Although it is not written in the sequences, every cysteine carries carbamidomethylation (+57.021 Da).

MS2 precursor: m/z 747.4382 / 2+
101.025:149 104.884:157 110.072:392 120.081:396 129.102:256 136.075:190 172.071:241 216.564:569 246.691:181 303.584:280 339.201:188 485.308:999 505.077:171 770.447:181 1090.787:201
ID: GNINVLLLGDPGIAK [tentative]
Precursor neutral mass: 1492.862 Da
Peak assignments:
101.025 149 n/a
104.884 157 n/a
110.072 392 n/a
120.081 396 n/a
129.102 256 y1-H2O
136.075 190 n/a
172.071 241 b2
216.564 569 n/a
246.691 181 n/a
303.584 280 n/a
339.201 188 int PGIA
485.308 999 y5
505.077 171 n/a
770.447 181 y8
1090.787 201 n/a

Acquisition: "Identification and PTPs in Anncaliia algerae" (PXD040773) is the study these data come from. The sample analysed here came from Anncaliia algerae. Conditions of this sample: material: purified polar tubes from germinated spores; extract: sequential extract: 2.5% SDS, then 2.5% SDS with 100 mM DTT. Protease used: trypsin. Fragmentation: HCD; instrument: Q Exactive HF.